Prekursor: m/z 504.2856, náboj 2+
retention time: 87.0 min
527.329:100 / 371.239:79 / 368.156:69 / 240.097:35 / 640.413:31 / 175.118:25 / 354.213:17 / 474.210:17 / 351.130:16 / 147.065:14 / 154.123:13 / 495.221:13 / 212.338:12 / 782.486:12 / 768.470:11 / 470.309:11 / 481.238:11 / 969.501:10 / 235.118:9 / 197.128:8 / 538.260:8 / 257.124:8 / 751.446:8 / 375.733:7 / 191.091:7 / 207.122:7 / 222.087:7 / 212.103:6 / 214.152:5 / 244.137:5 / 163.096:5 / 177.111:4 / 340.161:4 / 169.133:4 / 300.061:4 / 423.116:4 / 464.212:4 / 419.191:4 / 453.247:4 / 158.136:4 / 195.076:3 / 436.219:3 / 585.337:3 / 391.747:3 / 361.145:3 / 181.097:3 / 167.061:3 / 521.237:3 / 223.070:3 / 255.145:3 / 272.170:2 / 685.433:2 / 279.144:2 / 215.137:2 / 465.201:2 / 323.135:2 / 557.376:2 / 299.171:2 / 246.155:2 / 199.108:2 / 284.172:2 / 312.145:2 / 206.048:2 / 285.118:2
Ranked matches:
1) [Gln->pyro-Glu]-QQQLGVPVR (secure)
Mods: cyclisation to pyroglutamate on the N-terminus
Chemical formula: C44H74N14O13
Intensity explained: 69%
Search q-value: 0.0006
Protein match: D-ribulose kinase (CHLRE_02g098150v5, A8I252)
Residues: 441-449
Organism: Chlamydomonas reinhardtii
Peaks accounted for:
int VP-CO	169.133
y1	175.118
int VP	197.128
a2	212.103
b2-H2O	222.087
b2-NH3	223.070
b2	240.097
int QQ	257.124
int QLG	299.171
a3	340.161
b3-NH3	351.130
y3-NH3	354.213
b3	368.156
y3	371.239
a4	453.247
b4-NH3	464.212
y4	470.309
b4	481.238
b5-NH3	521.237
y5	527.329
b5	538.260
y6	640.413
y7-NH3	751.446
y7	768.470

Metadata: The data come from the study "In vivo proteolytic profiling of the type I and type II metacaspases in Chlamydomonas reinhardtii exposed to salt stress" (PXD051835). Taxonomy: Chlamydomonas reinhardtii. The digest was prepared with trypsin. Spectra were acquired on Q Exactive HF.